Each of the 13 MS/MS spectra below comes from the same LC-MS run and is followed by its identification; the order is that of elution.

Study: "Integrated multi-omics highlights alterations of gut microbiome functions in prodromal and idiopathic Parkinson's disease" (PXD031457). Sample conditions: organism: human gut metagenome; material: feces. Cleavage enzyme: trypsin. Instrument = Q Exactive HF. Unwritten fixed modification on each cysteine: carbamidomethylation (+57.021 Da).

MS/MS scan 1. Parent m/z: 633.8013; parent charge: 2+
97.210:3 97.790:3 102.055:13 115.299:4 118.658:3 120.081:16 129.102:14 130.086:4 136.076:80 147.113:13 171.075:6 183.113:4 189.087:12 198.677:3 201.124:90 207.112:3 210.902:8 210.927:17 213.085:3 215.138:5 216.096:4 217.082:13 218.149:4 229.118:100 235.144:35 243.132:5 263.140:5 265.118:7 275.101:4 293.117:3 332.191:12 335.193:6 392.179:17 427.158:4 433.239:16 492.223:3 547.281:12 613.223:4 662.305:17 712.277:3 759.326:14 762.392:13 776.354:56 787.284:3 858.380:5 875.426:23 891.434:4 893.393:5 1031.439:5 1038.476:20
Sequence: VEYVNDNTNAK, 0.99
Annotated peaks:
147.113 → y1
218.149 → y2
332.191 → y3
433.239 → y4
547.281 → y5
662.305 → y6
776.354 → y7
875.426 → y8
1038.476 → y9
229.118 → b2
392.179 → b3
129.102 → y1-H2O
130.086 → y1-NH3
759.326 → y7-NH3
858.380 → y8-NH3
1031.439 → b9-H2O
201.124 → a2
216.096 → internal NT
235.144 → internal YV-CO
263.140 → internal YV
265.118 → internal EY-CO
275.101 → internal EY-H2O
293.117 → internal EY
102.055 → Imm-E
136.076 → Imm-Y

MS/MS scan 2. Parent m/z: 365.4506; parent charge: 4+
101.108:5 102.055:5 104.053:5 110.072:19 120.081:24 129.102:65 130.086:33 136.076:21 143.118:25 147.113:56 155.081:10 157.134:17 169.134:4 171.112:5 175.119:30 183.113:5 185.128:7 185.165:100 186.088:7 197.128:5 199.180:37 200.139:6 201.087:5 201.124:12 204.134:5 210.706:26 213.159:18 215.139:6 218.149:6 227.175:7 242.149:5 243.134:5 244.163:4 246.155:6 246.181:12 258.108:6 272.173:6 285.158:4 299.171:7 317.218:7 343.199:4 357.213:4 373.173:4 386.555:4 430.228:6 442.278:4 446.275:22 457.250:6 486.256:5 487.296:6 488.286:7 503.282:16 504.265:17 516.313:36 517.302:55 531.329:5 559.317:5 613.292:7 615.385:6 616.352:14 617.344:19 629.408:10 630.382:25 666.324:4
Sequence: KDELVKEENQVK, 0.99
Annotated peaks:
147.113 → y1
246.181 → y2
488.286 → y4
373.173 → b3
486.256 → b4
357.213 → b6++
129.102 → y1-H2O
130.086 → y1-NH3
101.108 → a1
102.055 → Imm-E

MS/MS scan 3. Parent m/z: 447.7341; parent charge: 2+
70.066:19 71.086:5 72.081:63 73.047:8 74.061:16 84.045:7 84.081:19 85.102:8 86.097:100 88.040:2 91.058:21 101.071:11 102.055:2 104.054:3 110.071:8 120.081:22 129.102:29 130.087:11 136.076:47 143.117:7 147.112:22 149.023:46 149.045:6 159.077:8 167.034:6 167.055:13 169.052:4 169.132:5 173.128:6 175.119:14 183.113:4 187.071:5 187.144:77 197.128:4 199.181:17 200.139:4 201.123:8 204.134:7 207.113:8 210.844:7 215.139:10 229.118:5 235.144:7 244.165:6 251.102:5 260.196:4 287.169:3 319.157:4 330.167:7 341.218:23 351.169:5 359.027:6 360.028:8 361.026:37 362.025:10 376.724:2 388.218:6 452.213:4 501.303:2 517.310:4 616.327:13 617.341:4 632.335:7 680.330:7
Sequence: TLDLTGM[Oxidation]K, 0.99
Annotated peaks:
147.112 → y1
351.169 → y3
452.213 → y4
680.330 → y6
215.139 → b2
330.167 → b3
129.102 → y1-H2O
130.087 → y1-NH3
287.169 → y3-CH4SO
388.218 → y4-CH4SO
501.303 → y5-CH4SO
616.327 → y6-CH4SO
197.128 → b2-H2O
74.061 → a1
187.144 → a2
84.081 → Imm-K-NH3
86.097 → Imm-L/I
88.040 → Imm-D
104.054 → Imm-M
617.341 → y6-CH4SO isotope

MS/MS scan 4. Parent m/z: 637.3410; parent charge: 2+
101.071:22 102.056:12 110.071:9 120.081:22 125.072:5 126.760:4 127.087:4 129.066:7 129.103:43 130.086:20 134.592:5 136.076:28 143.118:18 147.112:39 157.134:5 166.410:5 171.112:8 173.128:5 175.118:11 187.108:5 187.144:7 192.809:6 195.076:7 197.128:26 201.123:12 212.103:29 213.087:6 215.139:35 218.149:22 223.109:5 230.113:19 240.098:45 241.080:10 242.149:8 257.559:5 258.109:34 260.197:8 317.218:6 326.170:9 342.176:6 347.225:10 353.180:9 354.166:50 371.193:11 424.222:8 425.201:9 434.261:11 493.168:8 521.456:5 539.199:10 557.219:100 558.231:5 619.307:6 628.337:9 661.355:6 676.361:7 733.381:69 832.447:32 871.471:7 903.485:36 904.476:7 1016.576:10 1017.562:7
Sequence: QEIAVGNQSSLK, 0.99
Annotated peaks:
147.112 → y1
260.197 → y2
347.225 → y3
434.261 → y4
676.361 → y6
733.381 → y7
832.447 → y8
903.485 → y9
1016.576 → y10
258.109 → b2
371.193 → b3
129.103 → y1-H2O
130.086 → y1-NH3
240.098 → b2-H2O
241.080 → b2-NH3
353.180 → b3-H2O
354.166 → b3-NH3
424.222 → b4-H2O
425.201 → b4-NH3
101.071 → a1
230.113 → a2
628.337 → precursor-H2O++
143.118 → internal AV-CO
171.112 → internal AV
173.128 → internal SL-CO
201.123 → internal SL
342.176 → internal AVGN
102.056 → Imm-E
904.476 → y9 isotope

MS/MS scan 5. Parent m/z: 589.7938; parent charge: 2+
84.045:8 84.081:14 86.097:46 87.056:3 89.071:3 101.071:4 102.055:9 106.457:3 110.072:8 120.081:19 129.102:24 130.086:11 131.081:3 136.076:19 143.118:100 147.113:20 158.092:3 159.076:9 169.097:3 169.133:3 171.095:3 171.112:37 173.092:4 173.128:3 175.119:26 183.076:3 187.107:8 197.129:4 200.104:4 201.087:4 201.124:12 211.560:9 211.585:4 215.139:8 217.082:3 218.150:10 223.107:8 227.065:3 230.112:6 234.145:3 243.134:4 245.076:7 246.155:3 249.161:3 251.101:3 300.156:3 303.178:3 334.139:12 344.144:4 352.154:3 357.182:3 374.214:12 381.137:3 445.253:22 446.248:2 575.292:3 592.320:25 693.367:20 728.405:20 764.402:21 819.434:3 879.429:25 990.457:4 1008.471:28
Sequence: AVEDATFAAGAR, 0.99
Annotated peaks:
175.119 → y1
246.155 → y2
303.178 → y3
374.214 → y4
445.253 → y5
592.320 → y6
693.367 → y7
764.402 → y8
879.429 → y9
1008.471 → y10
171.112 → b2
300.156 → b3
158.092 → y1-NH3
357.182 → y4-NH3
575.292 → y6-NH3
990.457 → y10-H2O
143.118 → a2
173.092 → internal AT
200.104 → internal AAG
217.082 → internal ED-CO
227.065 → internal ED-H2O
245.076 → internal ED
344.144 → internal VED
84.045 → Imm-E-H2O
102.055 → Imm-E
120.081 → Imm-F

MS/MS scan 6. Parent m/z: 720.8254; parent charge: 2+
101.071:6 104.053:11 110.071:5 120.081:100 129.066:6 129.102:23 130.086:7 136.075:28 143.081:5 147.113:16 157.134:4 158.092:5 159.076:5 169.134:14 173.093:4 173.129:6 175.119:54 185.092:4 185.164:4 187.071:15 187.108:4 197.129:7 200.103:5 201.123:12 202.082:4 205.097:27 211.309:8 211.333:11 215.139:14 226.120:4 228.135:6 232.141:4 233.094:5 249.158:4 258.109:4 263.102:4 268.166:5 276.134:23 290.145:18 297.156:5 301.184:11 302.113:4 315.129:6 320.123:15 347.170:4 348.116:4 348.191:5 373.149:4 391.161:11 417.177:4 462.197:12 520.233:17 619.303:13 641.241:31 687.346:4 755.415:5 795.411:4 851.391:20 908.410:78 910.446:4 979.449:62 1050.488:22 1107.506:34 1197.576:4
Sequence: ADFGAAGMTVTEDR, 0.99
Annotated peaks:
175.119 → y1
290.145 → y2
520.233 → y4
619.303 → y5
851.391 → y7
908.410 → y8
979.449 → y9
1050.488 → y10
1107.506 → y11
187.071 → b2
391.161 → b4
462.197 → b5
158.092 → y1-NH3
373.149 → b4-H2O
159.076 → a2
101.071 → internal GA-CO
129.066 → internal GA
143.081 → internal AA
173.129 → internal TV-CO
200.103 → internal GAA
201.123 → internal TV
205.097 → internal FG
233.094 → internal MT
263.102 → internal DF
276.134 → internal FGA
320.123 → internal DFG
347.170 → internal FGAA
104.053 → Imm-M
120.081 → Imm-F

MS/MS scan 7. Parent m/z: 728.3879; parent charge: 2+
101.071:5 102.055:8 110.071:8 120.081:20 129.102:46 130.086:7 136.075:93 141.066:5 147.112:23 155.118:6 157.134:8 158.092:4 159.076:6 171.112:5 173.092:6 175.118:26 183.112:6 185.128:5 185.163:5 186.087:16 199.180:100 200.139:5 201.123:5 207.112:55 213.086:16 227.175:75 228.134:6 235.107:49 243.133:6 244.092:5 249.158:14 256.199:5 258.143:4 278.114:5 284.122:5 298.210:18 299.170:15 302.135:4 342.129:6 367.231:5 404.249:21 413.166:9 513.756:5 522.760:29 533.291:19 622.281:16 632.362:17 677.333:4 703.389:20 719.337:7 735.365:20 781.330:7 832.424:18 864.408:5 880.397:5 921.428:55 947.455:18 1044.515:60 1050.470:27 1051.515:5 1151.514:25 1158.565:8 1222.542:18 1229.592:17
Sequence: LLANPDEAVEGTVK, 0.99
Annotated peaks:
147.112 → y1
404.249 → y4
533.291 → y5
632.362 → y6
703.389 → y7
832.424 → y8
947.455 → y9
1044.515 → y10
522.760 → y10++
1158.565 → y11
1229.592 → y12
227.175 → b2
298.210 → b3
129.102 → y1-H2O
130.086 → y1-NH3
513.756 → y10-H2O++
735.365 → b7-H2O
199.180 → a2
141.066 → internal GT-H2O
157.134 → internal LA-CO
158.092 → internal AN-CO
159.076 → internal GT
171.112 → internal AV
183.112 → internal TV-H2O
185.128 → internal LA
186.087 → internal AN
201.123 → internal TV
213.086 → internal PD
258.143 → internal GTV
299.170 → internal LAN
342.129 → internal PDE
413.166 → internal PDEA
102.055 → Imm-E

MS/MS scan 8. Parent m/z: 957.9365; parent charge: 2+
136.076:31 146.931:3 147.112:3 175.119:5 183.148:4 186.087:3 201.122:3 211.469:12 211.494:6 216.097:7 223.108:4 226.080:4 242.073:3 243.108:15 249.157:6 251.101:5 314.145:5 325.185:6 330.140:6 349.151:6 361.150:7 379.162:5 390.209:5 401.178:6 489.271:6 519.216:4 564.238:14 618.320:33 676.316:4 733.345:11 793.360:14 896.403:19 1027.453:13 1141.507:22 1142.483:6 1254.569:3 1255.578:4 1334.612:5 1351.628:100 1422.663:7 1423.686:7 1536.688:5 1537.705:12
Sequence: YSQNAPLNMYDEVNTR, 0.99
Annotated peaks:
175.119 → y1
390.209 → y3
489.271 → y4
618.320 → y5
733.345 → y6
896.403 → y7
1027.453 → y8
1141.507 → y9
1254.569 → y10
1351.628 → y11
676.316 → y11++
1422.663 → y12
1536.688 → y13
251.101 → b2
379.162 → b3
564.238 → b5
1334.612 → y11-NH3
361.150 → b3-H2O
223.108 → a2
186.087 → internal NA
216.097 → internal SQ
243.108 → internal QN
314.145 → internal QNA
325.185 → internal PLN
330.140 → internal SQN
401.178 → internal SQNA
136.076 → Imm-Y
1255.578 → y10 isotope
1423.686 → y12 isotope

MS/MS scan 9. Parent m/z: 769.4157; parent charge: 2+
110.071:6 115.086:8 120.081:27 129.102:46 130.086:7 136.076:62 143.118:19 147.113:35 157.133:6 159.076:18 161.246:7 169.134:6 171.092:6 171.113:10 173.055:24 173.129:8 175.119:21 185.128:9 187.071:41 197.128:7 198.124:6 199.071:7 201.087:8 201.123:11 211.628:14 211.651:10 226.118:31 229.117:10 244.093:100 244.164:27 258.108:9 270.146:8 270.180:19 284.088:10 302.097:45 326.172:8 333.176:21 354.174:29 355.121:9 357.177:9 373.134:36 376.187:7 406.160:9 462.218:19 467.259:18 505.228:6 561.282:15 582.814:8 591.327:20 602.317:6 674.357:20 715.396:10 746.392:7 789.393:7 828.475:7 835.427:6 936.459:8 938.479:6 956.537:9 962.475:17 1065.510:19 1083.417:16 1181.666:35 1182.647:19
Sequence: DAGLPQQIIEQTPK, 0.99
Annotated peaks:
147.113 → y1
244.164 → y2
602.317 → y5
715.396 → y6
828.475 → y7
956.537 → y8
1181.666 → y10
591.327 → y10++
187.071 → b2
244.093 → b3
357.177 → b4
129.102 → y1-H2O
130.086 → y1-NH3
582.814 → y10-NH3++
159.076 → a2
354.174 → internal PQQ
467.259 → internal LPQQ

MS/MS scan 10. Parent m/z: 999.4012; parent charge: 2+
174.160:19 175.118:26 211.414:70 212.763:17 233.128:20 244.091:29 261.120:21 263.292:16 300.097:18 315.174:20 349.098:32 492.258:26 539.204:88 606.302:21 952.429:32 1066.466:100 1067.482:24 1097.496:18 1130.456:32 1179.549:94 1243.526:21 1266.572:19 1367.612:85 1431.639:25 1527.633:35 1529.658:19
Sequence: GDAYCGMLNCSYNLGM[Oxidation]R, 0.90
Annotated peaks:
175.118 → y1
492.258 → y4
606.302 → y5
1130.456 → y9
244.091 → b3
315.174 → y3-CH4SO
952.429 → y8-CH4SO
1066.466 → y9-CH4SO
1179.549 → y10-CH4SO
1367.612 → y12-CH4SO
1527.633 → y13-CH4SO
1067.482 → y9-CH4SO isotope

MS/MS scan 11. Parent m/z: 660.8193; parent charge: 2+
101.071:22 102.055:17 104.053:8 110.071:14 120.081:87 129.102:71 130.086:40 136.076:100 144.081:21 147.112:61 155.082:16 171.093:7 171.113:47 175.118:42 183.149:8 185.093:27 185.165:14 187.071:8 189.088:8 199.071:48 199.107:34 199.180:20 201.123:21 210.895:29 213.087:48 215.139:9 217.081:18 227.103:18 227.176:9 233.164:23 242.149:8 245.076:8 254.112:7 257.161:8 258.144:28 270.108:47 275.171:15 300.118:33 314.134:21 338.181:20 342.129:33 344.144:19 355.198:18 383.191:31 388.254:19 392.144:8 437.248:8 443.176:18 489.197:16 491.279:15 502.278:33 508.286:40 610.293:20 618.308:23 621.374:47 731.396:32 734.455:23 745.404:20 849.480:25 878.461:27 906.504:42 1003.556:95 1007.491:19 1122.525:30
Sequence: TPDEFLDDLQK, 0.99
Annotated peaks:
147.112 → y1
275.171 → y2
388.254 → y3
618.308 → y5
731.396 → y6
878.461 → y7
1122.525 → y9
610.293 → y10++
199.107 → b2
314.134 → b3
443.176 → b4
129.102 → y1-H2O
130.086 → y1-NH3
257.161 → y2-H2O
258.144 → y2-NH3
171.113 → a2
342.129 → internal PDE
344.144 → internal LDD
392.144 → internal DEF
489.197 → internal PDEF
101.071 → Imm-Q
102.055 → Imm-E
120.081 → Imm-F

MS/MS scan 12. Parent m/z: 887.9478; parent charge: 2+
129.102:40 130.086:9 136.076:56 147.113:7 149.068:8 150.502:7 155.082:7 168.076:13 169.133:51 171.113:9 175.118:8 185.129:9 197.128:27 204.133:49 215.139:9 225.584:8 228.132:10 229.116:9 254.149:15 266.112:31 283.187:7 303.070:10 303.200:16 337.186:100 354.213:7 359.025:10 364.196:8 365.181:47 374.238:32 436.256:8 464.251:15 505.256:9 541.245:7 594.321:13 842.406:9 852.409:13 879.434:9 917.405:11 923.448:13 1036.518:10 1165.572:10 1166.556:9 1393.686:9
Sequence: QGPVVEELAEEGYAVGK, 0.99
Annotated peaks:
147.113 → y1
204.133 → y2
303.200 → y3
374.238 → y4
594.321 → y6
852.409 → y8
1036.518 → y10
1165.572 → y11
1393.686 → y13
129.102 → y1-H2O
130.086 → y1-NH3
168.076 → b2-H2O
266.112 → b3-NH3
364.196 → b4-H2O
365.181 → b4-NH3
464.251 → b5-NH3
879.434 → precursor-NH3++
155.082 → internal GP
169.133 → internal PV-CO
171.113 → internal AV
185.129 → internal LA
197.128 → internal PV
228.132 → internal AVG
229.116 → internal VE
254.149 → internal GPV
136.076 → Imm-Y
1166.556 → y11 isotope

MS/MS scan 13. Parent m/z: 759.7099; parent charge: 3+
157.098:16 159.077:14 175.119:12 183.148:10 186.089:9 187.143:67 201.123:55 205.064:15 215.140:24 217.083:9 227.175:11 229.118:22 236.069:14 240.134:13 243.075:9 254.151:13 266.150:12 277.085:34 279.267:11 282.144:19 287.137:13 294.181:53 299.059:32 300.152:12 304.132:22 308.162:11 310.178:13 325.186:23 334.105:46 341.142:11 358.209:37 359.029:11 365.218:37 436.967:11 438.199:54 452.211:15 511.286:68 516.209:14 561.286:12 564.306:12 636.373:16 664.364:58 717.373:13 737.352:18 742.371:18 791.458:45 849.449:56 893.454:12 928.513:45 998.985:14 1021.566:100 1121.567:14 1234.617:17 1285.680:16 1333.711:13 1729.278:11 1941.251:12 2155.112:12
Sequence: VGM[Oxidation]EM[Oxidation]PTTLDELHDVLVAFK, 0.90
Annotated peaks:
294.181 → y2
365.218 → y3
791.458 → y7
928.513 → y8
1285.680 → y11
849.449 → y15++
157.098 → b2
304.132 → b3
240.134 → b3-CH4SO
516.209 → b5-CH4SO
282.144 → internal PTT-H2O
300.152 → internal PTT
334.105 → internal GM[Oxidation]E